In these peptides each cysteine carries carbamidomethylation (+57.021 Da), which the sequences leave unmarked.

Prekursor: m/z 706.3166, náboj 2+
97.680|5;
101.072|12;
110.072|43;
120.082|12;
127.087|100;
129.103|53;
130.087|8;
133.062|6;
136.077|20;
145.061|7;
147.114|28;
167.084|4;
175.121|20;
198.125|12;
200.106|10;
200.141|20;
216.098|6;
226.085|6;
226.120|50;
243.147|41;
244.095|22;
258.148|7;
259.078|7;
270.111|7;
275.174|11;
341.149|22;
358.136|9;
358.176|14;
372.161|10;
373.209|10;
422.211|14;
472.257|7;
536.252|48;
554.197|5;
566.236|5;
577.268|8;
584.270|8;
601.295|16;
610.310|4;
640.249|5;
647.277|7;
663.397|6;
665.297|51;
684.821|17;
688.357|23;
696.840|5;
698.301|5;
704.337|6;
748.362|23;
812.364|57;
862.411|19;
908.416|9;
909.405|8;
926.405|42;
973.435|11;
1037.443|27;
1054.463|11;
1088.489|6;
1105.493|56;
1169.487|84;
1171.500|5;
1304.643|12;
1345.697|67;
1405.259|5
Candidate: AK(+43.01)DQNFENM(+15.99)QK - 0.90
Monoisotopic mass: 1410.6198 Da
Precursor error: -0.8 ppm
Explained intensity: 59%
From protein: nitrate reductase (quinone) (narH, A0A144I235)
Protein's organism: Enterobacter cloacae
Order not fixed by the main ion series: A1-K2
Annotated peaks: 147.114 = y1 +K | 275.174 = y2 +Q | 422.211 = y3 +M(+15.99) | 536.252 = y4 +N | 665.297 = y5 +E | 812.364 = y6 +F | 926.405 = y7 +N | 1054.463 = y8 +Q | 1169.487 = y9 +D | 243.147 = b2 +AK(+43.01) | 358.176 = b3 +D | 129.103 = y1-H2O | 130.087 = y1-NH3 | 258.148 = y2-NH3 | 472.257 = y4-CH4SO | 601.295 = y5-CH4SO | 647.277 = y5-H2O | 862.411 = y7-CH4SO | 908.416 = y7-H2O | 1037.443 = y8-NH3 | 1105.493 = y9-CH4SO | 226.120 = b2-NH3 | 341.149 = b3-NH3 | 216.098 = int. DQ-CO | 244.095 = int. DQ | 358.136 = int. DQN | 101.072 = imm Q | 120.082 = imm F

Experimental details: Sampled organism(s): Enterobacter cloacae. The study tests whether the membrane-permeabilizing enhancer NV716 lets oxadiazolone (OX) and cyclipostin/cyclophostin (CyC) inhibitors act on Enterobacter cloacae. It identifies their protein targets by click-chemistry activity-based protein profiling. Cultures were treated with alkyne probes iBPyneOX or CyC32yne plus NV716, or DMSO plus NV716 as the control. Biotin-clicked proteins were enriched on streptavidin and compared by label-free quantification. Experimental condition: strain: ATCC 23355; material: cell lysate; extract: streptavidin enrichment of click-labelled proteins. Proteins were proteolysed with trypsin. The spectra were recorded on Q Exactive Plus. Peaks come from MaxQuant's processed lists, in which most multiply charged fragments are given as 1+.